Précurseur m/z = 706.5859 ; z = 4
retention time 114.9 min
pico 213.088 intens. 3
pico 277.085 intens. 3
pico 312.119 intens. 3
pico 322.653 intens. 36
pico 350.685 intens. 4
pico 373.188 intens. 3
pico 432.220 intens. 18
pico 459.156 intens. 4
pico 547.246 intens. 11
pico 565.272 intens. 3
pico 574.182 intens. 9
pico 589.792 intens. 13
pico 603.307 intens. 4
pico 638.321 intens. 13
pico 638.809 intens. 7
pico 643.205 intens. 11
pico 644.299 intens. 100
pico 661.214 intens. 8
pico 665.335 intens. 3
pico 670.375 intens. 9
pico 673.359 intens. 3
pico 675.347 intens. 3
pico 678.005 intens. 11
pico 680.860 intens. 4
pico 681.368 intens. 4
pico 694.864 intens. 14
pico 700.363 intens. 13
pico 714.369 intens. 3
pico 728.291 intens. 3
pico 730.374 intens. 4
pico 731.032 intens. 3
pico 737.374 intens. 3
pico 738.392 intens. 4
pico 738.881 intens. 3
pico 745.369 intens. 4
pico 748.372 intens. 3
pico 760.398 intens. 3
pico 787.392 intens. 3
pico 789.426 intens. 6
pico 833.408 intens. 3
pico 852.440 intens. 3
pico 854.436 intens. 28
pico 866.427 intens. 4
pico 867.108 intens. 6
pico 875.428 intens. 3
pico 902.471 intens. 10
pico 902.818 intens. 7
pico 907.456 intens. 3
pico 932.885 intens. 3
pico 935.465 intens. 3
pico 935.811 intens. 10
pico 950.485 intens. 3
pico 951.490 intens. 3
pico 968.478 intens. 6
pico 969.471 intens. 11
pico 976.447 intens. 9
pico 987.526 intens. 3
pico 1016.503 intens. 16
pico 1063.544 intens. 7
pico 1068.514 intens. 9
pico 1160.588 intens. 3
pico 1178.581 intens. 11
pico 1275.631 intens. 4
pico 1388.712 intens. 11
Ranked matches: {"EAEM[Oxidation]DSIPMGLNKHWVDPLPDAEGR": "90%"}
Modified residues: oxidation on M4
Molecular formula: C121H187N33O41S2
Monoisotopic mass: 2822.3004 Da
Precursor mass error: +5.0 ppm
Taxon: Homo sapiens
Neutral mass: 2822.314 Da
Stretches of unproven order: E1-I7, P8-V16, P18-L19, A22-R25
Identified fragments: 213.088 [int DP]; 277.085 [int EM[Oxidation]]; 312.119 [b3-H2O+]; 322.653 [y6++]; 432.220 [y4+]; 459.156 [b4-H2O+]; 547.246 [y5+]; 574.182 [b5-H2O+]; 644.299 [y6+]; 661.214 [b6-H2O+]; 678.005 [y18+++]; 854.436 [y8+]; 969.471 [y9+]; 1016.503 [y18++]

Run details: Source species: Homo sapiens. Recorded for this sample: strain: HEK293T; material: cells. The enzyme used for digestion was trypsin. Tandem mass spectra were obtained by HCD.